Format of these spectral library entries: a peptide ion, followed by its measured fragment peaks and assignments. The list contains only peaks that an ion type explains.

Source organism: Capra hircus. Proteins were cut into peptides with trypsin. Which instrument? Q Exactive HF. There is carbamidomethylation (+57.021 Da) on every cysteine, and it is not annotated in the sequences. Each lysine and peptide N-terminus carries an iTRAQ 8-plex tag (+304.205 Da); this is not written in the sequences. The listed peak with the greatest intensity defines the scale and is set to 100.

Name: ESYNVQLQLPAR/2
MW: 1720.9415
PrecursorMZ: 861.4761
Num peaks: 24
136.076 29 imm Y
158.092 16 y1-NH3
169.097 19 internal-PA
175.119 80 y1
242.150 19 internal-QL
305.210 24 tag ion
326.182 49 y3-NH3
343.208 63 y3
434.252 87 b1
439.268 21 y4-NH3
456.292 26 y4
521.280 27 b2
584.351 24 y5
656.354 17 a3
697.434 24 y6
798.389 70 b4
825.493 31 y7
869.465 15 a5
897.456 34 b5
924.562 24 y8
1025.505 36 b6
1038.600 43 y9
1201.664 35 y10
1288.696 100 y11
Estimated probability: 99%

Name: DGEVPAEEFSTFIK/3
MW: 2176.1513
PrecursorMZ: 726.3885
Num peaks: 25
102.055 24 imm E
141.103 15 internal-PA-CO
169.097 22 internal-PA
221.129 7 internal-TF-CO
241.081 5 internal-EE-H2O
249.124 6 internal-TF
259.090 8 internal-EE
298.140 29 internal-PAE
305.209 6 tag ion
420.237 22 b1
427.183 19 internal-PAEE
451.315 50 y1
477.260 6 b2
564.400 34 y2
578.306 13 a3
606.301 83 b3
677.375 18 a4
687.361 4 b4-H2O
705.369 100 b4
711.469 13 y3
812.517 5 y4
873.462 14 b6
899.548 6 y5
1002.503 17 b7
1131.547 17 b8
Estimated probability: 99%

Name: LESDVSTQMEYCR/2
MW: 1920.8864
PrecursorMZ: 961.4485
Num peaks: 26
112.087 11 imm R-NH3
136.076 19 imm Y
158.092 12 y1-NH3
175.119 50 y1
318.123 33 y2-NH3
335.150 14 y2
390.298 22 a1
418.293 81 b1
481.186 23 y3-NH3
498.213 50 y3
519.341 13 a2
547.336 36 b2
627.255 16 y4
634.369 11 b3
749.396 72 b4
758.296 21 y5
848.464 20 b5
886.355 17 y6
935.497 13 b6
987.403 21 y7
1074.435 52 y8
1173.503 100 y9
1288.530 19 y10
1375.563 52 y11
1486.597 14 y12-H2O
1504.605 51 y12
Estimated probability: 99%